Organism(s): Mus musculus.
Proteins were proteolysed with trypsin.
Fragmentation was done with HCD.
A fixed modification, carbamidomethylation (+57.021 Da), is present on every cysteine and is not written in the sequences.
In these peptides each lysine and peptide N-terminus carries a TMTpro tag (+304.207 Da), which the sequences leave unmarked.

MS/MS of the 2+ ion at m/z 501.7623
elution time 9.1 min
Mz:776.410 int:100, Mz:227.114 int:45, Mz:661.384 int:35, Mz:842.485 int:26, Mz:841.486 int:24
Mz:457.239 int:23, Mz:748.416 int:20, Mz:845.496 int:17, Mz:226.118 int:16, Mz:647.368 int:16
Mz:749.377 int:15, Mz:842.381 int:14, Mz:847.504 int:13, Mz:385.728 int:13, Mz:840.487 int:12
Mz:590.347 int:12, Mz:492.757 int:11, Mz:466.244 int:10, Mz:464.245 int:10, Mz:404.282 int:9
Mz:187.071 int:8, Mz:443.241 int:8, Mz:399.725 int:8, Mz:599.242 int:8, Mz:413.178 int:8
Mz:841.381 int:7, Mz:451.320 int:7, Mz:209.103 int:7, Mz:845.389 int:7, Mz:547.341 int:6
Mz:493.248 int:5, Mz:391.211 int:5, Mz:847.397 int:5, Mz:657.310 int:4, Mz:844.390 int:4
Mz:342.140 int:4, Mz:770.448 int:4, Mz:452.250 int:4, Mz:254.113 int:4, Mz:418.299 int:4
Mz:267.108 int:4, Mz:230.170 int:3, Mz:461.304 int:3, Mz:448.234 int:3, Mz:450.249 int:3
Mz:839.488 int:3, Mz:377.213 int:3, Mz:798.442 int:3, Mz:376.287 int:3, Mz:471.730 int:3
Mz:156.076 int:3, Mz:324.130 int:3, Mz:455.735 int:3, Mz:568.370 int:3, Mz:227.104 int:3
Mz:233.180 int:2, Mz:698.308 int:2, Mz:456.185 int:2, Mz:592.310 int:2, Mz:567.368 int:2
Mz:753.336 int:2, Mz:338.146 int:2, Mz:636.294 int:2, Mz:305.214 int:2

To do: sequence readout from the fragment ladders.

Precursor (2+) at m/z 501.7623: neutral mass 1001.510 Da.

For the y series, read from the C-terminus and start from water plus a proton (19.018):
y2 227.114: +208.096 = possibly A + H
y(n) 413.178: +186.064 = possibly W, or A + D, or E + G
y(n) 599.242: +186.064 = possibly W, or A + D, or E + G
MH+ minus the last y ion: 403.28 = V with the terminal +304.21

b ions read from the N-terminal end; the starting point is a proton (1.007):
b1 404.282: +403.275 = V with the terminal +304.21
b2 461.304: +57.022 = G
b3 590.347: +129.043 = E
b4 647.368: +57.021 = G
b5 776.410: +129.042 = E
Remaining mass between the last b ion and MH+ - H2O: 208.10 = possibly A + H

What the steps support is VGEGE{208.096}; they leave the rest open.

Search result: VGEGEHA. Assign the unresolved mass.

- HA: calculated 208.096, observed 208.096
The peptide's calculated mass is 1001.510 Da.

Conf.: almost certain
Annotation: 209.103: y2-H2O, 227.114: y2, 305.214: intact tag, 324.130: int GEH, 338.146: y3-H2O, 376.287: a1, 404.282: b1, 413.178: y4, 448.234: b6-H2O++, 457.239: b6++, 461.304: b2, 492.757: prec-H2O++, 493.248: prec-NH3++, 590.347: b3, 599.242: y6, 647.368: b4, 748.416: a5, 776.410: b5